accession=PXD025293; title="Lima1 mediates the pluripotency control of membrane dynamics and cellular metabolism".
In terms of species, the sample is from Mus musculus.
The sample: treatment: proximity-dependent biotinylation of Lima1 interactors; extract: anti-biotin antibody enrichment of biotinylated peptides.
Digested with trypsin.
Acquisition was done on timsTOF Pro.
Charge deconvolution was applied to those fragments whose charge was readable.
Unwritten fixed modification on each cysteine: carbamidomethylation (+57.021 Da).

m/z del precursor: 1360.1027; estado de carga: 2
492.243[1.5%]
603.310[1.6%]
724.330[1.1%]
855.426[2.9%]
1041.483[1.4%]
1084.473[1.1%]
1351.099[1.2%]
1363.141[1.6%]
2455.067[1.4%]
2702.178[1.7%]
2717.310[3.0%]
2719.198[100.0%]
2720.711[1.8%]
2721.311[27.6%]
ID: YTNLSYIGEGAYGM[+15.9949]VCSAYDNLNK - 0.90
Mods: oxidation on M14
Calculated monoisotopic mass: 2718.1942 Da
Precursor mass error: -1.2 ppm
Share of listed intensity explained: 76%
Cleavages seen: 6 of 23
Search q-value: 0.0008
Neutral mass: 2718.191 Da
Fragment assignments:
603.31  y5
1084.47  y9
2455.07  y22
492.24  b4
855.43  b7
1041.48  b9
724.33  b6-H2O
1351.10  precursor-H2O²⁺
2719.20  precursor